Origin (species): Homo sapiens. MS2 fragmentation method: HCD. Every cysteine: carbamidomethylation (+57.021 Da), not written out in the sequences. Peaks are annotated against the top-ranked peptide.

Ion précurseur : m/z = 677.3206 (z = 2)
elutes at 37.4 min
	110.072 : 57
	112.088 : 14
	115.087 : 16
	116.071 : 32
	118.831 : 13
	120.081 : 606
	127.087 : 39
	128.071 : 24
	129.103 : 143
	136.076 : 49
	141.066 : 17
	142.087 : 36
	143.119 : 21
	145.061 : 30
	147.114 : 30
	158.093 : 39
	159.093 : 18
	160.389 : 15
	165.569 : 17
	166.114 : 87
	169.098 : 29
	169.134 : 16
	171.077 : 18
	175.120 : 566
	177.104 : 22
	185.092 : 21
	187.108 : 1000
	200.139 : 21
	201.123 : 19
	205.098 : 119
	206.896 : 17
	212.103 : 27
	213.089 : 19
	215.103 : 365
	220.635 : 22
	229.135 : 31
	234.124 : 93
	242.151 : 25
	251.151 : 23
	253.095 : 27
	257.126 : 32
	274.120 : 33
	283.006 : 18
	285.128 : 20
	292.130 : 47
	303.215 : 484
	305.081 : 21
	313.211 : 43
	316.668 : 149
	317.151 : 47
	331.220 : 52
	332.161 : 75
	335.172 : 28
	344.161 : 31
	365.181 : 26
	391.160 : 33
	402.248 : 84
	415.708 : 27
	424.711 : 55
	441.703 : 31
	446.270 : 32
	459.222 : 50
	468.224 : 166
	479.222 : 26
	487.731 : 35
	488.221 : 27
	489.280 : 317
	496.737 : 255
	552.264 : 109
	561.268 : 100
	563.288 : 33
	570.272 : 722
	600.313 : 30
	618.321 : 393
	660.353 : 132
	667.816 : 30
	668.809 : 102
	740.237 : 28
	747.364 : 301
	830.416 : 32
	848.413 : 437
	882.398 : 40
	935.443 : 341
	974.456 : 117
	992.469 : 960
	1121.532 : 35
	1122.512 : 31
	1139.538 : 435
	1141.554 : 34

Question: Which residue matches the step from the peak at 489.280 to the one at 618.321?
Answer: For a gap of 129.041, the match is glutamate (E), with residue mass 129.043.

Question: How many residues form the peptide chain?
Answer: 12 amino acid residues.

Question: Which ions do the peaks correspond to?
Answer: R-NH3 immonium 112.09, F immonium 120.08, internal GS 145.06, y1-NH3 158.09, y1 175.12, internal FG-CO 177.10, a2 187.11, internal FG 205.10, b2 215.10, internal FGS-H2O 274.12, internal FGS 292.13, y2 303.22, b3-H2O 344.16, y6-H2O(2+) 365.18, y7-H2O(2+) 415.71, y7(2+) 424.71, y8-H2O(2+) 459.22, y8(2+) 468.22, y9-H2O(2+) 487.73, y4 489.28, y9(2+) 496.74, y10-H2O(2+) 561.27, y10(2+) 570.27, y5-H2O 600.31, y5 618.32, parent-NH3(2+) 668.81, y6 747.36, y7 848.41, y8 935.44, y9-H2O 974.46, y9 992.47, y10-H2O 1121.53, y10-NH3 1122.51, y10 1139.54

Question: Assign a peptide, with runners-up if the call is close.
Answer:
1) DVFGSTEEGEKR (confidence 99%)

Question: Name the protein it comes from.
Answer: 26S proteasome non-ATPase regulatory subunit 12 (PSMD12, O00232), residues 339 to 350.

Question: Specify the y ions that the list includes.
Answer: y1, y2, y4, y5, y6, y7, y8, y9 and y10.